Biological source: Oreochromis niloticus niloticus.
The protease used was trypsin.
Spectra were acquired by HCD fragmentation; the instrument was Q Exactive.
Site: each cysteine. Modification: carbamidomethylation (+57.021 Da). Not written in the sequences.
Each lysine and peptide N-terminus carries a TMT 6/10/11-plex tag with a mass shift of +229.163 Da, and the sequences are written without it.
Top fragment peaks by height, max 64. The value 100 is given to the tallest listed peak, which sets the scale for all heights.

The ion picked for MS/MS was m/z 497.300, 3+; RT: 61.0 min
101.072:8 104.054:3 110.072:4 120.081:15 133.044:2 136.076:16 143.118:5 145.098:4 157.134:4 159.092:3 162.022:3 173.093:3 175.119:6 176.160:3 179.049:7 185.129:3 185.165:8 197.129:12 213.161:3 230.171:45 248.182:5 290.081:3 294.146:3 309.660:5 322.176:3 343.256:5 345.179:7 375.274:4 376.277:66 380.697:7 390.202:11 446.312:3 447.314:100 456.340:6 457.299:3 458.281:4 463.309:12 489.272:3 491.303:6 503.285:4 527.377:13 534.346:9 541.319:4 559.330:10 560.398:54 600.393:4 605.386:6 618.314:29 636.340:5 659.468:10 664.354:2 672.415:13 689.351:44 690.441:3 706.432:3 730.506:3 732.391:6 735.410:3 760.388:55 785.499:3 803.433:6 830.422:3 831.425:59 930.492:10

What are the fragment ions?
376.277 [y1], 447.314 [y2], 560.398 [y3], 659.468 [y4], 730.506 [y5], 390.202 [b1], 503.285 [b2], 618.314 [b3], 689.351 [b4], 760.388 [b5], 831.425 [b6], 930.492 [b7], 732.391 [a5], 803.433 [a6], 157.134 [internal-LA-28], 185.129 [internal-LA], 185.165 [internal-VL-28], 213.161 [internal-VL], 133.044 [imm(C(cam))], 230.171 [whole tag]

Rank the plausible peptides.
CLDAAAVLAK (prob. 99%)

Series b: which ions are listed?
b1, b2, b3, b4, b5, b6 and b7.

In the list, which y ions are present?
y1, y2, y3, y4 and y5.

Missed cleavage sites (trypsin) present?
It has none.